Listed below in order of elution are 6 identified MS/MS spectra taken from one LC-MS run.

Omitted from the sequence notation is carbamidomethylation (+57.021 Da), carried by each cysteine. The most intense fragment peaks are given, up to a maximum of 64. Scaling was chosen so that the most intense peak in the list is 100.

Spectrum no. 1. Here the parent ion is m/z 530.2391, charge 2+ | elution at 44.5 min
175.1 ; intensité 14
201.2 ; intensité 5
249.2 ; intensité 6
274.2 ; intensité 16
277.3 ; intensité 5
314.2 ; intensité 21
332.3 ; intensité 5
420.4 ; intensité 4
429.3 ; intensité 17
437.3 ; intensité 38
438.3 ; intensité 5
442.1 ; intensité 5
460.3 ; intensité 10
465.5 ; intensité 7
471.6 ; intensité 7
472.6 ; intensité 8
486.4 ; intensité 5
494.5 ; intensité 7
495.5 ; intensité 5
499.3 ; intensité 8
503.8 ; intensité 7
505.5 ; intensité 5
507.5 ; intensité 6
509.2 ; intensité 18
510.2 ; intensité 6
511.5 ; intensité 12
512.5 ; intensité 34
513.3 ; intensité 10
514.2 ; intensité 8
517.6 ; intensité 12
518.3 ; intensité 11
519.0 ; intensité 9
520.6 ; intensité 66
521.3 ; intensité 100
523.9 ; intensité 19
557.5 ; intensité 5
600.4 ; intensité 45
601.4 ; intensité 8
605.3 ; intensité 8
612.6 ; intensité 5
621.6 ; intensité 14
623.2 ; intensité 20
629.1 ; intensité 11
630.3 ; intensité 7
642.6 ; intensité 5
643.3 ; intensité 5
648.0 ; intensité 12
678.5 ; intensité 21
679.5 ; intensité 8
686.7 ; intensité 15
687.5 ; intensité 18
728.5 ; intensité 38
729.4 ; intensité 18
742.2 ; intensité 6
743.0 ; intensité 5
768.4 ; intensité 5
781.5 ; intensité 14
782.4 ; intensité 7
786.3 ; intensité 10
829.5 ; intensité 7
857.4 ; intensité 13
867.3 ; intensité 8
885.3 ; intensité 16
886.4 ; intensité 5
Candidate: DSEQYYVR
Conf.: secure
PTMs: none | Chemical formula: C46H66N12O17 | Mass error: -3.1 ppm | Cleavages seen: 6 of 7 | Precursor neutral mass: 1058.464 Da
Peak identities: a2 or y1 at 175.1; y2 at 274.2; b3-H2O at 314.2; b3 at 332.3; y6 2+ at 429.3; y3 at 437.3; y3 isotope at 438.3; b4 at 460.3; prec-H2O 2+ at 521.3; y4 at 600.4; y4 isotope at 601.4; b5-H2O at 605.3; b5 at 623.2; y5 at 728.5; y5 isotope at 729.4; b6-H2O at 768.4; b6 at 786.3; y6 at 857.4; b7-H2O at 867.3; b7 at 885.3; b7 isotope at 886.4

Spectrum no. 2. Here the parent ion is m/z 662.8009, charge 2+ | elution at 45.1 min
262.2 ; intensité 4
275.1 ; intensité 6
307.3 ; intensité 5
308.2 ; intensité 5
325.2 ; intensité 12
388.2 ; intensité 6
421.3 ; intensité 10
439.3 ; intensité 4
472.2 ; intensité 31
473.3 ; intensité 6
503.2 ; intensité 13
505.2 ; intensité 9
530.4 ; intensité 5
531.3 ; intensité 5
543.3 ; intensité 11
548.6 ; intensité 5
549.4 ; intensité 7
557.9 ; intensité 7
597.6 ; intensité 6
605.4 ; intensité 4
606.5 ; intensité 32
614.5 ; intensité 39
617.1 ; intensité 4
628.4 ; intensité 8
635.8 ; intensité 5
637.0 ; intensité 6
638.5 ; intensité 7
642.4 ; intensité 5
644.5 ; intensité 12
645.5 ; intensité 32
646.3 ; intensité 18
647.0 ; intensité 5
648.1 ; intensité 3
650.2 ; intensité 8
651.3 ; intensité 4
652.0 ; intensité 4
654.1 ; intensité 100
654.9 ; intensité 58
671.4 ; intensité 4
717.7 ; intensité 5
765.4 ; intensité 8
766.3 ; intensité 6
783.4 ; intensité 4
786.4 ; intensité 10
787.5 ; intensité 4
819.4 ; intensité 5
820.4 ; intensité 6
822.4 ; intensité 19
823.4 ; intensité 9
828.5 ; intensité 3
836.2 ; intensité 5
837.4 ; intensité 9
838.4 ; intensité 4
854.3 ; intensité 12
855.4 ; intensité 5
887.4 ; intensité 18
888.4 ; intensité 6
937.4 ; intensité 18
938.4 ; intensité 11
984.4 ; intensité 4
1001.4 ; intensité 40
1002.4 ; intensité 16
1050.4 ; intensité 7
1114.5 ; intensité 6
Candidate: CNIDGPYGTATR
Conf.: probable
PTMs: only the fixed ones | Chemical formula: C54H85N17O20S | Mass error: -0.4 ppm | Cleavages seen: 5 of 11 | Precursor neutral mass: 1323.587 Da
Peak identities: b2 at 275.1; b3 at 388.2; b4 at 503.2; y5 at 505.2; b5-NH3 at 543.3; y6-H2O at 650.2; prec-H2O 2+ at 654.1; y7 at 765.4; b7 at 820.4; y8 at 822.4; y8 isotope at 823.4; y9 at 937.4; y9 isotope at 938.4; y10 at 1050.4

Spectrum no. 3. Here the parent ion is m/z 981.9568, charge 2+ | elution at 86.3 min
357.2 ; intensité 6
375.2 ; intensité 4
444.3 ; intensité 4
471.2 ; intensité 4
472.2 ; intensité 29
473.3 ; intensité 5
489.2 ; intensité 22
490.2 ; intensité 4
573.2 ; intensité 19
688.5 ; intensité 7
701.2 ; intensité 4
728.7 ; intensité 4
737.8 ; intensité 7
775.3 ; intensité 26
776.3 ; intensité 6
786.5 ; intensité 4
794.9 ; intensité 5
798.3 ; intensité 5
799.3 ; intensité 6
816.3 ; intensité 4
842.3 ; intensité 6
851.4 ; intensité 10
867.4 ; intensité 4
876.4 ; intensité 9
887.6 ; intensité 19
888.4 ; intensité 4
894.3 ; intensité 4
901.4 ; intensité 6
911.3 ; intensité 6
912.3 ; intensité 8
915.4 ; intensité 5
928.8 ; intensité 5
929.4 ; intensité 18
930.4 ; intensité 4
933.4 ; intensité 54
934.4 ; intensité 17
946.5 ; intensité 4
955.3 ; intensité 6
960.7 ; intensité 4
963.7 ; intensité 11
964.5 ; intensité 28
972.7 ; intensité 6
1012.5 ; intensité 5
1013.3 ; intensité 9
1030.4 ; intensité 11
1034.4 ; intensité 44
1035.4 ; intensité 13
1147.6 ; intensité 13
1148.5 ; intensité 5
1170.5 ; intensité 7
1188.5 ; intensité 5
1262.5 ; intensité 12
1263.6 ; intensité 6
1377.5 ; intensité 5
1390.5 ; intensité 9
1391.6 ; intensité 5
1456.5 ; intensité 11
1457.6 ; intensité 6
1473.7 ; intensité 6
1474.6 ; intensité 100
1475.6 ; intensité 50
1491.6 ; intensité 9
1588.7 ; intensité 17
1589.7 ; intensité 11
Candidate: CTLNPDDLTGTSDTPISR
Conf.: secure
PTMs: only the fixed ones | Chemical formula: C79H131N23O33S | Mass error: -0.5 ppm | Cleavages seen: 12 of 17 | Precursor neutral mass: 1961.899 Da
Peak identities: b4-H2O at 471.2; y4 at 472.2; y4 isotope at 473.3; b4 at 489.2; b4 isotope at 490.2; y5 at 573.2; b6 at 701.2; y14 2+ at 737.8; y7 at 775.3; y7 isotope at 776.3; y15 2+ at 794.9; b7-H2O at 798.3; b7-NH3 at 799.3; b7 at 816.3; y16 2+ at 851.4; y8 at 876.4; a8 at 901.4; b8-H2O at 911.3; b8-NH3 at 912.3; y9-H2O at 915.4; b8 at 929.4; b8 isotope at 930.4; y9 at 933.4; y9 isotope at 934.4; b9-H2O at 1012.5; b9-NH3 at 1013.3; b9 at 1030.4; y10 at 1034.4; y10 isotope at 1035.4; y11 at 1147.6; y11 isotope at 1148.5; b11-H2O at 1170.5; b11 at 1188.5; y12 at 1262.5; y12 isotope at 1263.6; y13 at 1377.5; b13 at 1390.5; b13 isotope at 1391.6; b14-H2O at 1473.7; y14 at 1474.6; y14 isotope at 1475.6; b14 at 1491.6; y15 at 1588.7; y15 isotope at 1589.7

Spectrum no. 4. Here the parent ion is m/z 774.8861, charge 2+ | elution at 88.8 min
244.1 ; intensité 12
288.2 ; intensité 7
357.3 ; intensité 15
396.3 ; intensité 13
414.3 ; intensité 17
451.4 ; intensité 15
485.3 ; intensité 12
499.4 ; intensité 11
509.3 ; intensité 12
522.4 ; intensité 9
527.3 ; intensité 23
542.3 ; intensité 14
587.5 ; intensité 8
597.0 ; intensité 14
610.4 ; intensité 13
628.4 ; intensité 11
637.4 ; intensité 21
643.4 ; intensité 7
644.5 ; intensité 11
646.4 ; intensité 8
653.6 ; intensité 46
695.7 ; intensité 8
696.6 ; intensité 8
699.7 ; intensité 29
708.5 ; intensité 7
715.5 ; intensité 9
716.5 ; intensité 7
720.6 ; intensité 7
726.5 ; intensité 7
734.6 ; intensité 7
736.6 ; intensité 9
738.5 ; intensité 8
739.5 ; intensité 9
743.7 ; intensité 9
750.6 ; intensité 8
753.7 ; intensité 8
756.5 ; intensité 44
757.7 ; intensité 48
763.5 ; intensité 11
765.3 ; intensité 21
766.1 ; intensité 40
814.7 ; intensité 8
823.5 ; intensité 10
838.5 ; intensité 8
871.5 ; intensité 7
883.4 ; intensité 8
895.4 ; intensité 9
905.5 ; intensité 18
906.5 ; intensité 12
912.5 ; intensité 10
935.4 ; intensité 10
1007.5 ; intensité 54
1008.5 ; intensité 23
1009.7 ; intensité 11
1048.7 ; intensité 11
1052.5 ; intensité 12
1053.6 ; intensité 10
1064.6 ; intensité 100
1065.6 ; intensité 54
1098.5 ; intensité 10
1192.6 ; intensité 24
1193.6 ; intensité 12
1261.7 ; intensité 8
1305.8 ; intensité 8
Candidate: DQLQGPSSVDAYIR
Conf.: secure
PTMs: none | Chemical formula: C66H105N19O24 | Mass error: -0.2 ppm | Cleavages seen: 10 of 13 | Precursor neutral mass: 1547.758 Da
Peak identities: b2 at 244.1; y2 at 288.2; b3 at 357.3; y3 at 451.4; b4 at 485.3; y4 at 522.4; b5 at 542.3; y11 2+ at 597.0; y5 at 637.4; y12-H2O 2+ at 644.5; y12 2+ at 653.6; b7 at 726.5; y6 at 736.6; prec-H2O 2+ at 766.1; y7 at 823.5; b9-NH3 at 895.4; b9 at 912.5; y9 at 1007.5; y9 isotope at 1008.5; y10 at 1064.6; y10 isotope at 1065.6; b11 at 1098.5; y11 at 1192.6; y11 isotope at 1193.6; b12 at 1261.7; y12 at 1305.8

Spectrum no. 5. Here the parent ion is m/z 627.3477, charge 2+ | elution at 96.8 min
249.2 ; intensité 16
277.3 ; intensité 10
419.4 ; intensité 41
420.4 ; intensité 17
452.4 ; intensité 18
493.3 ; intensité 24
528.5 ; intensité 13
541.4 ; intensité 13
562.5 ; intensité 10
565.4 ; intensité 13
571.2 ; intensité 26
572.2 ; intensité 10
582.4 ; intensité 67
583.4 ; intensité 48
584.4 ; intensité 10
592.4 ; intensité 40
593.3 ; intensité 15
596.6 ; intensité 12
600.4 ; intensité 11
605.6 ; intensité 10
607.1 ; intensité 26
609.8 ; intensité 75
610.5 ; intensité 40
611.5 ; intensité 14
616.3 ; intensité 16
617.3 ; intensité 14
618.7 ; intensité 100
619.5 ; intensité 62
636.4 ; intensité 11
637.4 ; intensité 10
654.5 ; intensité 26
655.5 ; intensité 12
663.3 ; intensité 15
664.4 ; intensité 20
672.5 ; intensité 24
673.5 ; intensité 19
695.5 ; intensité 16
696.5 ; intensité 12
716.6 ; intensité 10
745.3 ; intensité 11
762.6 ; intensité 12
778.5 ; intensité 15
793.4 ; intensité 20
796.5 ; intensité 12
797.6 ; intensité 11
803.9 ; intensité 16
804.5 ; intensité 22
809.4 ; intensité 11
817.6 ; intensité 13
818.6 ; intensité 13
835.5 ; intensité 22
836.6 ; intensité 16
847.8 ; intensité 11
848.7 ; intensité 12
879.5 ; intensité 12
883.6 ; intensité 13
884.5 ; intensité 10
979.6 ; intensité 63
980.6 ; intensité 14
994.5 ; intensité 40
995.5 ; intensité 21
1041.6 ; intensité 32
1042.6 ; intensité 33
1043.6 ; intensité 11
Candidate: VISASTLYPFR
Conf.: secure
PTMs: none | Chemical formula: C59H92N14O16 | Mass error: -0.6 ppm | Cleavages seen: 6 of 10 | Precursor neutral mass: 1252.681 Da
Peak identities: y3 at 419.4; b6-H2O at 541.4; y4 at 582.4; prec-H2O 2+ at 618.7; b7-H2O at 654.5; b7-H2O isotope at 655.5; b7 at 672.5; y5 at 695.5; y6-H2O at 778.5; y6 at 796.5; b8 at 835.5; y7 at 883.6; y9 at 1041.6

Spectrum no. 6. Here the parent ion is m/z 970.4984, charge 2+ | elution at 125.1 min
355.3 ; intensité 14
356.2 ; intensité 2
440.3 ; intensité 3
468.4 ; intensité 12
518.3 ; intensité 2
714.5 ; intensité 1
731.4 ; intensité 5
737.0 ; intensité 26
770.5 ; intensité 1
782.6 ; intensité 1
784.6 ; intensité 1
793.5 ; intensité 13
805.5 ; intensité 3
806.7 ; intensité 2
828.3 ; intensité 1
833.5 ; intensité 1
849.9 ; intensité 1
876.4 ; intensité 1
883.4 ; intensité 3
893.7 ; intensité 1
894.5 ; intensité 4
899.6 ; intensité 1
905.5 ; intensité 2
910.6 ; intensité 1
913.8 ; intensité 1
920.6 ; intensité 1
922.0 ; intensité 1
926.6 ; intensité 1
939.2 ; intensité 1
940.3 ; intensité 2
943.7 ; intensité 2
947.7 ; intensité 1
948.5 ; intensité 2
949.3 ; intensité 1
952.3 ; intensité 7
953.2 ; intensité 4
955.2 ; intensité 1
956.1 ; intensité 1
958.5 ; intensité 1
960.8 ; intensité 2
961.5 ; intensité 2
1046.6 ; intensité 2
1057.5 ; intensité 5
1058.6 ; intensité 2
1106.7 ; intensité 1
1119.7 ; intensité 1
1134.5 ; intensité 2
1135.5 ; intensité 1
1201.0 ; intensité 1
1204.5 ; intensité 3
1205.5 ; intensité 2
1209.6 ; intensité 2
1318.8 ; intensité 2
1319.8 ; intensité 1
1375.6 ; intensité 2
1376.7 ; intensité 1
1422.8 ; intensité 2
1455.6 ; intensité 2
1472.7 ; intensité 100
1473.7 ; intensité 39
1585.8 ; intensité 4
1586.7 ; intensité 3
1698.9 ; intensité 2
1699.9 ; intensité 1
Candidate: LQIIPGNFYYNVDEVR
Conf.: secure
PTMs: none | Chemical formula: C90H134N22O26 | Mass error: -0.9 ppm | Cleavages seen: 9 of 15 | Precursor neutral mass: 1938.982 Da
Peak identities: b3 at 355.3; b3 isotope at 356.2; a4 at 440.3; b4 at 468.4; y4 at 518.3; y6 at 731.4; y12 2+ at 737.0; y13 2+ at 793.5; b8 at 883.4; y7 at 894.5; prec-H2O 2+ at 961.5; b9 at 1046.6; y8 at 1057.5; y8 isotope at 1058.6; y9 at 1204.5; y9 isotope at 1205.5; b10 at 1209.6; y11 at 1375.6; y11 isotope at 1376.7; b12 at 1422.8; y12 at 1472.7; y12 isotope at 1473.7; y13 at 1585.8; y13 isotope at 1586.7; y14 at 1698.9; y14 isotope at 1699.9

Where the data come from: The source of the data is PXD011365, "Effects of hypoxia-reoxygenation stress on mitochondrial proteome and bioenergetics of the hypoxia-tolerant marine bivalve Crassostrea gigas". The sample derives from Magallana gigas. Experimental condition: material: gill mitochondria; extract: phosphoprotein-enriched mitochondrial proteins. The proteins had been digested by trypsin. Ion dissociation was performed by CID. Fragment masses are of low resolution, good to about 0.5 m/z.